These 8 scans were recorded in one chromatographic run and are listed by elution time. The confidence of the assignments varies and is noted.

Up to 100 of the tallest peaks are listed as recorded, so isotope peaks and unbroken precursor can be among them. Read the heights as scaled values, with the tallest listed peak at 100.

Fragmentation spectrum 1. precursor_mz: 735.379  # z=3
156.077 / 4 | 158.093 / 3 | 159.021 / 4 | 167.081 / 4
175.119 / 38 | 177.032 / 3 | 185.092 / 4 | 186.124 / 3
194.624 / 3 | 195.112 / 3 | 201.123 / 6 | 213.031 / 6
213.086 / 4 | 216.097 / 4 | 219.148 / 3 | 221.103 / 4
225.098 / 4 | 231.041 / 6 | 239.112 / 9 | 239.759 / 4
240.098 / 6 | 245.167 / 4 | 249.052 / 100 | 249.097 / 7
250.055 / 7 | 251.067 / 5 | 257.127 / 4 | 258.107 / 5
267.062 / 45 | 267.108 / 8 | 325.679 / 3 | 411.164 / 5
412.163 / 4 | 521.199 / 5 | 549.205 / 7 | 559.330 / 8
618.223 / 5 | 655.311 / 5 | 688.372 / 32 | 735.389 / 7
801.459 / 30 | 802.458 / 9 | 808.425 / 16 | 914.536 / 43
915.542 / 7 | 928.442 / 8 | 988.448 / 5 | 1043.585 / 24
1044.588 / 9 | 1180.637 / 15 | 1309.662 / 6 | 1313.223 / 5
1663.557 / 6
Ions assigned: 158.093 y1-NH3; 175.119 y1; 201.123 internal SL; 225.098 internal HS; 239.112 b2-H2O; 240.098 b2-NH3; 249.097 internal EH-H2O; 257.127 b2; 258.107 internal EQ; 267.108 internal EH; 411.164 b4-H2O; 549.205 b5-NH3; 559.330 y4; 688.372 y5; 801.459 y6; 802.458 y6 13C; 914.536 y7; 915.542 y7 13C; 1043.585 y8; 1044.588 y8 13C; 1180.637 y9; 1309.662 y10
Best candidate: QQGDHSLKEHELLEQQKR isolated at M+1 90%

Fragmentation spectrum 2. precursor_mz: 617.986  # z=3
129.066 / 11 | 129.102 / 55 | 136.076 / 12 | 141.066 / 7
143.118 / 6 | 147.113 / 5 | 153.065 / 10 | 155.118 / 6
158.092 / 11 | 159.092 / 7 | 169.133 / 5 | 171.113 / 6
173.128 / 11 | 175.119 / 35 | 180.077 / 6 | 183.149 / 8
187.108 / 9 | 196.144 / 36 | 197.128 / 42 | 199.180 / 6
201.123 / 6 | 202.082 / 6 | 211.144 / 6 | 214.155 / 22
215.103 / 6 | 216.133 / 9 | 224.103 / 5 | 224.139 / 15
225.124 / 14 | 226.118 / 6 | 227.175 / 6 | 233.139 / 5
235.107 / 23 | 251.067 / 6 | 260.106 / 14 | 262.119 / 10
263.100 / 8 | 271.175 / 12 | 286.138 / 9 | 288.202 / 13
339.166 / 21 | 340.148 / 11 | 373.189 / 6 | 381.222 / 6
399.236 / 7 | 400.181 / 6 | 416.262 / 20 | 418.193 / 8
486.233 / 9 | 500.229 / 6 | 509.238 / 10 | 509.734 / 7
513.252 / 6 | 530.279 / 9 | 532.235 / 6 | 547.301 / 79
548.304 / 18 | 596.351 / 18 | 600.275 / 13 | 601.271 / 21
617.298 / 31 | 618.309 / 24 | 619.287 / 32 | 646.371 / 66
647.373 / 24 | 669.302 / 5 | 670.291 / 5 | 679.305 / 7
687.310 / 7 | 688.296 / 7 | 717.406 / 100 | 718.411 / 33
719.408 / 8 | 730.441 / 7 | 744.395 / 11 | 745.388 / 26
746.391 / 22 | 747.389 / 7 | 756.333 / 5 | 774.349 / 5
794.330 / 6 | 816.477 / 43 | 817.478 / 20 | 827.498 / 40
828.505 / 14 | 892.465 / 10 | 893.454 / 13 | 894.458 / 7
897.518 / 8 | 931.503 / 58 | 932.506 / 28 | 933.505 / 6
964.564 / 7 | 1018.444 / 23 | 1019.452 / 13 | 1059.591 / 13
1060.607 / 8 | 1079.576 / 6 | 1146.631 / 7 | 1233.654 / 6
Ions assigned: 143.118 internal VA-CO; 158.092 y1-NH3; 171.113 internal VA; 175.119 y1; 187.108 internal DV-CO; 202.082 internal NS; 214.155 a2; 215.103 internal DV; 216.133 internal SK; 224.139 b2-H2O; 225.124 b2-NH3; 235.107 internal DF-CO; 260.106 internal MQ; 262.119 internal FN; 263.100 internal DF; 271.175 y2-NH3; 286.138 internal DVA; 288.202 y2; 339.166 b3-H2O; 340.148 b3-NH3; 373.189 internal MQL; 399.236 y3-NH3; 416.262 y3; 418.193 internal SSKD; 486.233 b4-H2O; 509.238 b9-H2O(2+); 530.279 y4-NH3; 547.301 y4; 548.304 y4 13C; 600.275 b5-H2O; 646.371 y5; 647.373 y5 13C; 687.310 b6-H2O; 688.296 b6-NH3; 717.406 y6; 718.411 y6 13C; 719.408 y6 13C2; 816.477 y7; 817.478 y7 13C; 931.503 y8; 932.506 y8 13C; 933.505 y8 13C2; 1018.444 b9-NH3; 1019.452 b9-NH3 13C; 1059.591 y9; 1146.631 y10; 1233.654 y11
Best candidate: QLDFNSSKDVAVMQLR isolated at M+1 90%

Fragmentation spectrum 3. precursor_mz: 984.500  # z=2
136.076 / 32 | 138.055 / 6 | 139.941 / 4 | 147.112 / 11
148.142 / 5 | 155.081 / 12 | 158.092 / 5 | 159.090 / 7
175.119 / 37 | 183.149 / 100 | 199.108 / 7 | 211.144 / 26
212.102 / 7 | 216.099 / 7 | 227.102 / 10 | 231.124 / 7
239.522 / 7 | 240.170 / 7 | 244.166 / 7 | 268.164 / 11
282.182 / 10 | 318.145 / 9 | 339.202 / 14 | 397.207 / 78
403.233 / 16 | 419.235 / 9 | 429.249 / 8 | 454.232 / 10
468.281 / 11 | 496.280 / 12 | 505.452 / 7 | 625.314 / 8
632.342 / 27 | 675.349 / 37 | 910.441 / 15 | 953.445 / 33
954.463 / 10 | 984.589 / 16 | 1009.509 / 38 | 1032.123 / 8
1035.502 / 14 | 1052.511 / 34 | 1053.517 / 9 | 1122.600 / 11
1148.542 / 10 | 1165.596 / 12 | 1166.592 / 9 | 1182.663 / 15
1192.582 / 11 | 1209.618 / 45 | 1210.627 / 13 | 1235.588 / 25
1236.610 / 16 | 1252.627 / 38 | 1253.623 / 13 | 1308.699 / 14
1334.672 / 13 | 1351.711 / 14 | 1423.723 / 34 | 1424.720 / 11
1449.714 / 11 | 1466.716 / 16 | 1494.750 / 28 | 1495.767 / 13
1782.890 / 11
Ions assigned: 136.076 Imm-Y; 158.092 y1-NH3; 175.119 y1; 268.164 internal GPI; 282.182 internal PIA; 318.145 b3; 339.202 internal GPIA; 397.207 internal PIAD; 496.280 internal PIADV; 675.349 y5; 953.445 y7; 1052.511 y8; 1053.517 y8 13C; 1165.596 y9; 1166.592 y9 13C; 1252.627 y10; 1253.623 y10 13C; 1334.672 y11-NH3; 1466.716 y12
Best candidate: YGPIADVSIVYDQ[+0.9840]QSRR 50%; alternatively YGPIADVSIVYDQQ[+0.9840]SRR 40%
The site of the modification is ambiguous.

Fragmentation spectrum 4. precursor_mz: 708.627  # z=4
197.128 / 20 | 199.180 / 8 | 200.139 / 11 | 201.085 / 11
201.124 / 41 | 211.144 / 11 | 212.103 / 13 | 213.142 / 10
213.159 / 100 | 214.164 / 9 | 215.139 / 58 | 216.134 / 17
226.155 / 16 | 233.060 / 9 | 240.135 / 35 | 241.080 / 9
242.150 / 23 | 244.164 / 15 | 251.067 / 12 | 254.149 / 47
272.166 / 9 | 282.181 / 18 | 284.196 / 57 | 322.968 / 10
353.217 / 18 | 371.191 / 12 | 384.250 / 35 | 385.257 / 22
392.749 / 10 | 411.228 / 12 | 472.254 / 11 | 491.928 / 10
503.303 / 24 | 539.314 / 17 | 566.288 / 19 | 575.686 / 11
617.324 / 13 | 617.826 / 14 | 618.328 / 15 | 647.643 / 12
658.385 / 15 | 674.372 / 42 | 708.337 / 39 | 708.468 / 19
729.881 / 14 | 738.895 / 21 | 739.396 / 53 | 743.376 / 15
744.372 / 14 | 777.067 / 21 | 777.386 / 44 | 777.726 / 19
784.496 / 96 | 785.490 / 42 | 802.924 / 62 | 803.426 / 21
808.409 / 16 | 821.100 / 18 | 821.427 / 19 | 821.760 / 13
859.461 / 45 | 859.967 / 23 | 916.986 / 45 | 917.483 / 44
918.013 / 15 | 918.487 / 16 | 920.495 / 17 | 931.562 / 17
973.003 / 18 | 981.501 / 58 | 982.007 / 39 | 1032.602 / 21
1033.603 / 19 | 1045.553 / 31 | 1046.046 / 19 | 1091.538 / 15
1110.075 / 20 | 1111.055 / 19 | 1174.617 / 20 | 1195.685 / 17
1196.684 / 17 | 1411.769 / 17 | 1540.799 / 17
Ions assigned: 197.128 b2-H2O; 215.139 b2; 284.196 internal LAV; 371.191 internal LQE; 503.303 y8(2+); 566.288 y4; 617.826 y10(2+); 618.328 y10(2+) 13C; 674.372 y11(2+); 729.881 y12-H2O(2+); 738.895 y12(2+); 802.924 y13(2+); 803.426 y13(2+) 13C; 821.100 y20(3+); 859.461 y14(2+); 859.967 y14(2+) 13C; 916.986 y15(2+); 917.483 y15(2+) 13C; 973.003 y16-NH3(2+); 981.501 y16(2+); 982.007 y16(2+) 13C; 1045.553 y17(2+); 1110.075 y18(2+)
Best candidate: ITRLQ[+0.9840]EKEDLQELNDRLAVYIDR 75%; alternatively ITRLQEKEDLQELNDRLAVYIDR isolated at M+1 20%
A deamidated peptide is hard to tell from a heavier isotope of the unmodified one.

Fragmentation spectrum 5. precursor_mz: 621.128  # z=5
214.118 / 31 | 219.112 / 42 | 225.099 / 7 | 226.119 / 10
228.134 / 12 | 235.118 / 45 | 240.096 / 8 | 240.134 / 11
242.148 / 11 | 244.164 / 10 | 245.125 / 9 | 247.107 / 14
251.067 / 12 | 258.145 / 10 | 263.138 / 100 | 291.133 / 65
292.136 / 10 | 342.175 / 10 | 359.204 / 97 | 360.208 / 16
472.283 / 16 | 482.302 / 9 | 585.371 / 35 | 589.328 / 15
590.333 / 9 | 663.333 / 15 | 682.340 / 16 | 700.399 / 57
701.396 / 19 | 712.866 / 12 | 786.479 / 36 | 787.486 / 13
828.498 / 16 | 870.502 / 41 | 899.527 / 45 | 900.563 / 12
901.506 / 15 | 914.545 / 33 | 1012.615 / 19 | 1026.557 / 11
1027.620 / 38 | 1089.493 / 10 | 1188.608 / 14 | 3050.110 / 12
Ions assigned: 228.134 y4-NH3(2+); 245.125 y2-NH3; 342.175 y3-NH3; 359.204 y3; 360.208 y3 13C; 472.283 y4; 585.371 y5; 682.340 b6-H2O; 700.399 y6; 701.396 y6 13C; 828.498 y7; 899.527 y8; 1012.615 y9
Best candidate: EVDLKDYEDQQKQLEQVIAKDLLPSR isolated at M+1 80%

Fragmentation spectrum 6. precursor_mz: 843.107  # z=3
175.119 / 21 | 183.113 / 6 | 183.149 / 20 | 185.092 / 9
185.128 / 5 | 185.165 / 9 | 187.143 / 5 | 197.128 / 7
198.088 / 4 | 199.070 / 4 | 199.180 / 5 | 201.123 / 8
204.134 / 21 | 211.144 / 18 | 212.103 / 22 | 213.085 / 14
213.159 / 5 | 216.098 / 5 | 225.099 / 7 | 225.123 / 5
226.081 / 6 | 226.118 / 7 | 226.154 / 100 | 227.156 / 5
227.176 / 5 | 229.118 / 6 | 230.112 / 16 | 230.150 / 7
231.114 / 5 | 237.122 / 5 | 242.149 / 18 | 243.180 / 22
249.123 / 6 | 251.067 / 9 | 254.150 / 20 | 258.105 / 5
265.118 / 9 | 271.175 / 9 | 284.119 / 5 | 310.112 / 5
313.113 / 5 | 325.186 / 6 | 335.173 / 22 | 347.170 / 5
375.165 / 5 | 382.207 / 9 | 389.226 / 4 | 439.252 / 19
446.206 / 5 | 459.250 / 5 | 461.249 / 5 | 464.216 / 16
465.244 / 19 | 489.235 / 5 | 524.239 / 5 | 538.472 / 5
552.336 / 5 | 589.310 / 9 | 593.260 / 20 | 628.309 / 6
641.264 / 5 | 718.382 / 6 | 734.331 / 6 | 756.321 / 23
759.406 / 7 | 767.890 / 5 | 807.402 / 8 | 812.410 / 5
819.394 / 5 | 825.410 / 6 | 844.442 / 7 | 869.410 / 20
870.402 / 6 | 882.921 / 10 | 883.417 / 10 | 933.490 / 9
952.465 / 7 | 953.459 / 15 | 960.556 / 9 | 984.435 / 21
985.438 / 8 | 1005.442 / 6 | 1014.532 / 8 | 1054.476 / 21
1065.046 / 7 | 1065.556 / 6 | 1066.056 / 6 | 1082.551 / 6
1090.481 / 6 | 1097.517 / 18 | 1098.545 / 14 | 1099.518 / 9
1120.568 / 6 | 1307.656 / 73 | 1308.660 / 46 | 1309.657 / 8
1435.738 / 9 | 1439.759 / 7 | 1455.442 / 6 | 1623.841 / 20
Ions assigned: 204.134 y2; 243.180 a2; 254.150 b2-NH3; 271.175 b2; 335.173 y3; 382.207 b3-NH3; 439.252 internal PIID; 446.206 y4-H2O; 464.216 y4; 552.336 internal PIIDL; 593.260 y5; 718.382 y12(2+); 756.321 y6; 759.406 b6-NH3; 812.410 y14(2+); 869.410 y7; 984.435 y8; 985.438 y8 13C; 1014.532 y17(2+); 1065.046 y18(2+); 1065.556 y18(2+) 13C; 1066.056 y18(2+) 13C2; 1097.517 y9; 1120.568 y19-NH3(2+); 1307.656 y11; 1308.660 y11 13C; 1309.657 y11 13C2; 1435.738 y12; 1623.841 y14
Best candidate: R[+0.9840]IQTYLQSTKPIIDLYEEMGK 98%

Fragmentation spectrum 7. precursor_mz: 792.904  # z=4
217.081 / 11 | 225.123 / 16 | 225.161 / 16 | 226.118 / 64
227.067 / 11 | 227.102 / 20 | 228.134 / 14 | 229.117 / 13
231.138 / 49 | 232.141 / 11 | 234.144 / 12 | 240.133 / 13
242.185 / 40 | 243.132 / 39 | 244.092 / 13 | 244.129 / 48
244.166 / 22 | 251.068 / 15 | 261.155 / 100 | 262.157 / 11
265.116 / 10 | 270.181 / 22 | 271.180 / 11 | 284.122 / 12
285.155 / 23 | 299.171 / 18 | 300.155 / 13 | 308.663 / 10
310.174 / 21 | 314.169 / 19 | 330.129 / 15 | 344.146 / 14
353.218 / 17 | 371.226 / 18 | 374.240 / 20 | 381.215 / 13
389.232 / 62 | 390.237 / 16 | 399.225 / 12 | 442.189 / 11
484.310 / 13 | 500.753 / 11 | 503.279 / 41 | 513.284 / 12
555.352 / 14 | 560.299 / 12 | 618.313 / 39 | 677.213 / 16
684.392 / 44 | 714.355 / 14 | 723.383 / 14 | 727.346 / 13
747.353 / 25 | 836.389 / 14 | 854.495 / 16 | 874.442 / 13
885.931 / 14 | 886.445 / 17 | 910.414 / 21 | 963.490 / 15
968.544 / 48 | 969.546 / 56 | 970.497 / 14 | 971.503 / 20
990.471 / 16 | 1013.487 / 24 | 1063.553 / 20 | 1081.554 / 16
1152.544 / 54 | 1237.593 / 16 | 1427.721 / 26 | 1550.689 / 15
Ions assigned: 225.123 internal LE-H2O; 225.161 b2-NH3; 228.134 internal IN; 229.117 internal VE; 234.144 b4-NH3(2+); 242.185 b2; 243.132 internal LE; 244.129 y2-NH3; 261.155 y2; 262.157 y2 13C; 270.181 internal GLV; 285.155 internal LGN; 299.171 internal QGL; 300.155 internal ELG; 314.169 internal LEA; 330.129 internal EAE; 344.146 internal VED; 353.218 internal KLE-H2O; 371.226 internal KLE; 374.240 y3; 399.225 internal GLVE; 484.310 b4; 503.279 y4; 555.352 b5; 618.313 y5; 684.392 b6; 714.355 y11(2+); 747.353 y6; 836.389 y13(2+); 854.495 b8; 885.931 y14(2+); 910.414 y7; 968.544 b9; 969.546 b9 13C; 1081.554 b10-H2O; 1152.544 y9; 1427.721 y11
Best candidate: LKLEAELGNMQGLVEDFKNKYEDEINK isolated at M+1 90%

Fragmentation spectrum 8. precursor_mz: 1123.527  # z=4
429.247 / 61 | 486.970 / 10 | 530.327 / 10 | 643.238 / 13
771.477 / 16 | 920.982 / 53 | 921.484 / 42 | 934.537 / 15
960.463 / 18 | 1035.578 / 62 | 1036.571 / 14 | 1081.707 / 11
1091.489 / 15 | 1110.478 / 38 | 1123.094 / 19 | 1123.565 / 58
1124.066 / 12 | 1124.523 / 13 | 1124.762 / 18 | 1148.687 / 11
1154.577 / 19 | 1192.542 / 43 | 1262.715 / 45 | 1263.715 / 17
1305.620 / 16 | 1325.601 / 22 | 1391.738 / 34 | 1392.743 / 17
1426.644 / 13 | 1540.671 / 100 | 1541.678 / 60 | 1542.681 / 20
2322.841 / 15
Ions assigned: 530.327 y4; 771.477 y6; 920.982 y15(2+); 921.484 y15(2+) 13C; 934.537 y7; 1035.578 y8; 1148.687 y9; 1262.715 y10; 1263.715 y10 13C; 1325.601 b23(2+); 1391.738 y11; 1392.743 y11 13C; 1540.671 b13; 1541.678 b13 13C; 1542.681 b13 13C2
Best candidate: GYFDEEMNRVLADPSDDTKGFFDPNTHENLTYLQLLER isolated at M+1 55%

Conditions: Species of origin: Homo sapiens. Recorded for this sample: material: colon mucosa biopsy; clinical group: rheumatoid arthritis, gastrointestinal healthy; method: label-free LC-MS/MS, Q Exactive Plus, positive DDA. Digestion protease: trypsin. The fragmentation method was HCD.